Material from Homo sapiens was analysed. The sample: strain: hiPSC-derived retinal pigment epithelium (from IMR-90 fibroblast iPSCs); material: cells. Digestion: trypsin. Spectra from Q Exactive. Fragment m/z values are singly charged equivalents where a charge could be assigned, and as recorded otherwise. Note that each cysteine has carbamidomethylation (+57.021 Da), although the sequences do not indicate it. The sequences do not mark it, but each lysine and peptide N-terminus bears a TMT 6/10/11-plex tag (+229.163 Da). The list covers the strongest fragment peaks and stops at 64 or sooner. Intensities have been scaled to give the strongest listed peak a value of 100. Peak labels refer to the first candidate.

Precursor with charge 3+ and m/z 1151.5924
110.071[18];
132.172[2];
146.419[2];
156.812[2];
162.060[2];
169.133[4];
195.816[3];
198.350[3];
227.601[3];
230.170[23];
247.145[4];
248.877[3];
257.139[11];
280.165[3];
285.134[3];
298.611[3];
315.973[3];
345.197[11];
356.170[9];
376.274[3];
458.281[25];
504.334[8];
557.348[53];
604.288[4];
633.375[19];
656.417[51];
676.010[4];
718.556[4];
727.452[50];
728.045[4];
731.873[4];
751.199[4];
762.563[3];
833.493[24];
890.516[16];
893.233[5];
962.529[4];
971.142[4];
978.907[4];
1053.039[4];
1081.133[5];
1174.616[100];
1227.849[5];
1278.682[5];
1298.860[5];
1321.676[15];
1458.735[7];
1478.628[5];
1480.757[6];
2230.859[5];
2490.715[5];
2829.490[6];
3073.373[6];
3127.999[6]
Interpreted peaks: 376.274 (y1 +K), 504.334 (y2 +Q), 633.375 (y3 +E), 833.493 (y5 +TV), 1174.616 (y8 +PED), 1321.676 (y9 +F), 1458.735 (y10 +H), 345.197 (b1 +D), 458.281 (b2 +L), 557.348 (b3 +V), 656.417 (b4 +V), 727.452 (b5 +A), 890.516 (b6 +Y), 1278.682 (b10), 257.139 (internal HF-CO), 285.134 (internal HF), 356.170 (internal FAH), 110.071 (imm(H)), 230.170 (cleaved tag)
Ranked matches:
1. DLVVAYGTTENSPVTFAHFPEDTVEQK (confidence 0.99)
Modifications: only the fixed ones
Precursor error: +0.0 ppm
Matched intensity: 77%
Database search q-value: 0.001
Taxon: Homo sapiens
Neutral mass: 3451.755 Da
Stretches of unproven order: G7-E10, N11-A17, P20-D22, T23-V24